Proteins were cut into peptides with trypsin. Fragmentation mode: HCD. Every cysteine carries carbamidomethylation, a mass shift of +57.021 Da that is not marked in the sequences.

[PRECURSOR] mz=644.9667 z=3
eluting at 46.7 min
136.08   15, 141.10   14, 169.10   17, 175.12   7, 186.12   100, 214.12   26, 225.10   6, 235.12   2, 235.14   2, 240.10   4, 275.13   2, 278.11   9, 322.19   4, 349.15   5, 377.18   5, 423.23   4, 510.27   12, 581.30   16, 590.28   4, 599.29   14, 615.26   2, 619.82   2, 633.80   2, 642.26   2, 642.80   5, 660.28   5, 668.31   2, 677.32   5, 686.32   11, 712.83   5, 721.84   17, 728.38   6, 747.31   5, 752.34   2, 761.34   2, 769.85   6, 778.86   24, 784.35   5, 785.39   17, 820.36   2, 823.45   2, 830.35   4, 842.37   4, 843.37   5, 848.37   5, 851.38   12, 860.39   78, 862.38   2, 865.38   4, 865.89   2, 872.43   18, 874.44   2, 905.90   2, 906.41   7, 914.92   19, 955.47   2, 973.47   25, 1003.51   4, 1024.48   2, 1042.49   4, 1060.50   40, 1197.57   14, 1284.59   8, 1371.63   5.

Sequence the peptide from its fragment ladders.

Precursor: m/z 644.9667; charge: 3+; neutral mass: 1931.878 Da.

The y-ion series, read from the C-terminus, with a start of 19.018 (water plus a proton):
y1 175.12: +156.10 = R
y2 322.19: +147.07 = F
y3 423.23: +101.04 = T
y4 510.27: +87.04 = S
y5 581.30: +71.03 = A
y6 728.38: +147.08 = F
y7 785.39: +57.01 = G
y8 872.43: +87.04 = S
y9 973.47: +101.04 = T
y10 1060.50: +87.03 = S
y11 1197.57: +137.07 = H
y12 1284.59: +87.02 = S
y13 1371.63: +87.04 = S
Spacing between the final y ion and MH+: 561.26 = a gap, not read here

b ladder as read from the N-terminus, with a proton (1.007) as the base:
b2 214.12: +213.11 = possibly G + R, or N + V (order not shown)
b3 377.18: +163.06 = Y

Between the cleavages of b 377.18 and y 1371.63, by the precursor mass: 185.08 = possibly A + N, or G + Q (order not shown)

These steps get as far as [213.11 Da]Y[185.08 Da]SSHSTSGFASTFR, leaving the gaps open.

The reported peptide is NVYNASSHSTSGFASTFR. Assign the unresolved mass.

The gap of 213.11 is NV, calculated 213.111.
The gap of 185.08 is NA, calculated 185.080.
Whole peptide: calculated 1931.876 Da, measured 1931.878.

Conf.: almost certain
Labelled peaks: 136.08 immonium Y, 175.12 y1, 186.12 a2, 214.12 b2, 225.10 int SH, 278.11 int YN, 322.19 y2, 349.15 int YNA, 377.18 b3, 423.23 y3, 510.27 y4, 581.30 y5, 590.28 y11-H2O++, 599.29 y11++, 633.80 y12-H2O++, 642.80 y12++, 677.32 y13-H2O++, 686.32 y13++, 712.83 y14-H2O++, 721.84 y14++, 728.38 y6, 769.85 y15-H2O++, 778.86 y15++, 785.39 y7, 851.38 y16-H2O++, 860.39 y16++, 872.43 y8, 955.47 y9-H2O, 973.47 y9, 1042.49 y10-H2O, 1060.50 y10, 1197.57 y11, 1284.59 y12, 1371.63 y13